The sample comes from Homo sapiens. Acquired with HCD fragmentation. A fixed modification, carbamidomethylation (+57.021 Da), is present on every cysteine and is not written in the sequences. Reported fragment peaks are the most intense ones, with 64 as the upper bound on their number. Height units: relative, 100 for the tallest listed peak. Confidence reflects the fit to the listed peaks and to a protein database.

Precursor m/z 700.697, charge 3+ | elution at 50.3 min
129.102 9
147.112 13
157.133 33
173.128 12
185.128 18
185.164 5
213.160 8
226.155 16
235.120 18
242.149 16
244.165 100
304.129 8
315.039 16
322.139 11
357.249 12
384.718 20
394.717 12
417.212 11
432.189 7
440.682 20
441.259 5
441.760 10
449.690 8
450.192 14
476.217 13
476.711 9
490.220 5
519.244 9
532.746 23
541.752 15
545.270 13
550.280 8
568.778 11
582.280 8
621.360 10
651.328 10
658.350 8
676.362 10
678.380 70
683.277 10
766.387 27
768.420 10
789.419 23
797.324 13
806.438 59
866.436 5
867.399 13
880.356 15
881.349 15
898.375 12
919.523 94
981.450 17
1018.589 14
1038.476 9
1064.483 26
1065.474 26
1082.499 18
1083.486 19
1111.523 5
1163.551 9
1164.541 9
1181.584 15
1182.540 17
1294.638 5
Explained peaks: y1 +K = 147.11; y2 +P = 244.17; y3 +I = 357.25; y5 +YT = 621.36; y6 +G = 678.38; y7 +Q = 806.44; y8 +L = 919.52; y9 +V = 1018.59; b2 +AI = 185.13; b5 +PHM = 550.28; b6 +T = 651.33; b8 +SE = 867.40; b9 +N = 981.45; b10 +T = 1082.50; b10^2+ = 541.75; b12 +VL = 1294.64; y1-18 = 129.10; y2-18 = 226.16; y7-17 = 789.42; y7-18^2+ = 394.72; b10-18 = 1064.48; b10-17 = 1065.47; b10-18^2+ = 532.75; b11-18 = 1163.55; b11-17 = 1164.54; b11-18^2+ = 582.28; a2 = 157.13; internal VL-28 = 185.16; internal VL = 213.16; internal PH = 235.12; internal LQ = 242.15; internal GYT-18 = 304.13; internal GYT = 322.14; internal PHMTSE = 683.28
Match: AIPHMTSENTVLQGYTIPK
Confidence: 99%
Modified residues: none | Molecular formula: C93H150N24O29S | Monoisotopic mass: 2099.0721 Da | Bond coverage: 13 of 18 | Organism: Homo sapiens | Neutral mass: 2099.069 Da | Order taken from the database: A1-I2, P3-M5, S7-E8, Y15-T16